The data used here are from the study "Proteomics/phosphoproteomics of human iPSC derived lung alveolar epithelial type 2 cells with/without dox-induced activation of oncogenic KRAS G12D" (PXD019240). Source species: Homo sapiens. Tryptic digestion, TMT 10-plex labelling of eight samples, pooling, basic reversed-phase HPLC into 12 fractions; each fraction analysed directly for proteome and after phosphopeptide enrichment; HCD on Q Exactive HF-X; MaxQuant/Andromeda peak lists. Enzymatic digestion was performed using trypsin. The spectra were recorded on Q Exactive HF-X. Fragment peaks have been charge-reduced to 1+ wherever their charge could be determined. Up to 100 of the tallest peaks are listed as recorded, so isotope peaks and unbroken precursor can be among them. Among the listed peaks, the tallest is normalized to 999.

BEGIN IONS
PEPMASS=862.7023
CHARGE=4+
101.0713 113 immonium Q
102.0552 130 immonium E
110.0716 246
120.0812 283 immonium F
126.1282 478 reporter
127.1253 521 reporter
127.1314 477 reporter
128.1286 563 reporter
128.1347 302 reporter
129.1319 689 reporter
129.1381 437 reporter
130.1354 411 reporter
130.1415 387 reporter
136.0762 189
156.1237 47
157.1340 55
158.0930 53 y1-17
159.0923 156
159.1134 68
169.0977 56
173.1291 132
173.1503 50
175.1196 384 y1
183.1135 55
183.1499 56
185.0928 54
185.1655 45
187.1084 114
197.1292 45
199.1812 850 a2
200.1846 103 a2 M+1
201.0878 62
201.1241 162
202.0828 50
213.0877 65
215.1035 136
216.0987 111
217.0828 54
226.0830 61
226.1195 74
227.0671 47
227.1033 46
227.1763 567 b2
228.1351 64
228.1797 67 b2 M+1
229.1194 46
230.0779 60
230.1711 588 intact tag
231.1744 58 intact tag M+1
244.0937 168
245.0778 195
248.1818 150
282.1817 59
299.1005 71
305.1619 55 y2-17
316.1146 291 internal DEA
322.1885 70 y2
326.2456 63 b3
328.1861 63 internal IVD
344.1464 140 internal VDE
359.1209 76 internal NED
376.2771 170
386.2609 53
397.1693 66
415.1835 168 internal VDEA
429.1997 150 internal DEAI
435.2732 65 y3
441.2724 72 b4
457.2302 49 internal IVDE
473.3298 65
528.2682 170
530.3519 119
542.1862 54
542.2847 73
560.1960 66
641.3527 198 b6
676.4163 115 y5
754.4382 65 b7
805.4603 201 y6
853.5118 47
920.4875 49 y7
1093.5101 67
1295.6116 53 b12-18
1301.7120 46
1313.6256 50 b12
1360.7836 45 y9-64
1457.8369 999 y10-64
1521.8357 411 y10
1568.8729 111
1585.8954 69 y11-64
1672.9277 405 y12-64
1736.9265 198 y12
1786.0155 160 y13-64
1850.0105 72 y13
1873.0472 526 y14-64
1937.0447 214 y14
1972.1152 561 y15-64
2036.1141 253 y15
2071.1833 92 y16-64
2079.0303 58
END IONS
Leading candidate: LIVDEAINEDNSVVSLSQPK[+229.1629]M[+15.9949]DELQLFR
Assignment confidence: highly likely
Chemical formula: C147[13C]4H248N37[15N]O51S; Error: -0.1 ppm; Bond coverage: 17 of 27; Species: Homo sapiens; Order taken from the database: E5-A6, N8-S12, S17-Q18, P19-M21, L24-Q25